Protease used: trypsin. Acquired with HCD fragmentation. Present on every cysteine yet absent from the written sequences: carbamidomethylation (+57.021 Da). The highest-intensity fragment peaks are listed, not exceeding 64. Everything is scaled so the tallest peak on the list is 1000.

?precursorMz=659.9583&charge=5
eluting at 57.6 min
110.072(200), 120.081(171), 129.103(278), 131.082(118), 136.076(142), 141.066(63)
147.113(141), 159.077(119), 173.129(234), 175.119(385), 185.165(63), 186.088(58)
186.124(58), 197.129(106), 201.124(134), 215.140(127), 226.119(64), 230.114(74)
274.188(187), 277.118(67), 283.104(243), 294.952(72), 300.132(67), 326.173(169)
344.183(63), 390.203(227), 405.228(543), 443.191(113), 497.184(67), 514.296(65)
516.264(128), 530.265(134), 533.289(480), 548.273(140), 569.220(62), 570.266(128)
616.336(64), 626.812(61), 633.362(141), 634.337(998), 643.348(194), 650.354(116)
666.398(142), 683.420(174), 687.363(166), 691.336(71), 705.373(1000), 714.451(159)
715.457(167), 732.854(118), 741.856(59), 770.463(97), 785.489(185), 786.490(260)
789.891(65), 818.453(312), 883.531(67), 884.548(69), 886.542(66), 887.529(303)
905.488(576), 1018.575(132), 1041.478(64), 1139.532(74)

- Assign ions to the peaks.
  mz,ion
175.12,y1 +R
274.19,y2 +V
405.23,y3 +M
533.29,y4 +Q
634.34,y5 +T
705.37,y6 +A
818.45,y7 +L
905.49,y8 +S
1018.58,y9 +I
159.08,b2 +GT
1139.53,b10
570.27,b10 2+
626.81,b11 2+ +I
691.34,b12 2+ +E
741.86,b13 2+ +T
516.26,y4-NH3
687.36,y6-H2O
344.18,y6-H2O 2+
141.07,b2-H2O
732.85,b13-H2O 2+
789.89,b14-NH3 2+
131.08,a2
173.13,int(IS-CO)
186.12,int(GK)
197.13,int(TL-H2O)
201.12,int(IS)
215.14,int(TL)
230.11,int(TQ)
110.07,imm H

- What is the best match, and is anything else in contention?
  {"GTNDMKQQHVIETLIGKKQQISLATQMVR": "secure"}

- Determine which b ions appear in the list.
  b2, b10, b11, b12 and b13.